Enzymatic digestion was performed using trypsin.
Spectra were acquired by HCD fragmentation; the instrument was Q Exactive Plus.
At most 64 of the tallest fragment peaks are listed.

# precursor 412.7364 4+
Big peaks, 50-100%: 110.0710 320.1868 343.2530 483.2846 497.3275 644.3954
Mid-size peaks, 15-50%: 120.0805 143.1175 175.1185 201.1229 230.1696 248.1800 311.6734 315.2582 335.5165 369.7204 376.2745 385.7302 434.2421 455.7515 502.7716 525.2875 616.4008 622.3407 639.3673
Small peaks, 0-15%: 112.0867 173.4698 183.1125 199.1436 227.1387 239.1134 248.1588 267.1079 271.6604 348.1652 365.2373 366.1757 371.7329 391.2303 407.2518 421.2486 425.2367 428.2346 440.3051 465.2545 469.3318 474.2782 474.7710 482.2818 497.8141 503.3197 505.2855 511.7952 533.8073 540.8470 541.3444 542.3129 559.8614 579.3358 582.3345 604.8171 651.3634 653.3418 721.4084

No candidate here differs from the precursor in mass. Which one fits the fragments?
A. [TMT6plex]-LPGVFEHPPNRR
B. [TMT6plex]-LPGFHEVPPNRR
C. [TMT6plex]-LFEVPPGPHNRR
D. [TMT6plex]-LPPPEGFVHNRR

B, which is [TMT6plex]-LPGFHEVPPNRR. Matched b and y ions stand at 11 for A, 18 for B, 3 for C and 5 for D.

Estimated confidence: almost certain
Peak annotations:
- 175.1185: y(1)
- 542.3129: y(4)
- 271.6604: y(4)²⁺
- 639.3673: y(5)
- 320.1868: y(5)²⁺
- 369.7204: y(6)²⁺
- 434.2421: y(7)²⁺
- 502.7716: y(8)²⁺
- 335.5165: y(8)³⁺
- 604.8171: y(10)²⁺
- 653.3418: y(11)²⁺
- 343.2530: b(1)
- 440.3051: b(2)
- 497.3275: b(3)
- 644.3954: b(4)
- 391.2303: b(5)²⁺
- 455.7515: b(6)²⁺
- 505.2855: b(7)²⁺
- 428.2346: y(3)-NH3
- 525.2875: y(4)-NH3
- 622.3407: y(5)-NH3
- 311.6734: y(5)-NH3²⁺
- 721.4084: y(6)-NH3
- 425.2367: y(7)-H2O²⁺
- 315.2582: a(1)
- 469.3318: a(3)
- 616.4008: a(4)
- 239.1134: int(HE-CO)
- 267.1079: int(HE)
- 348.1652: int(HEV-H2O)
- 366.1757: int(HEV)
- 465.2545: int(PPNR)
- 110.0710: H immonium
- 112.0867: R-NH3 immonium
- 120.0805: F immonium
- 230.1696: intact tag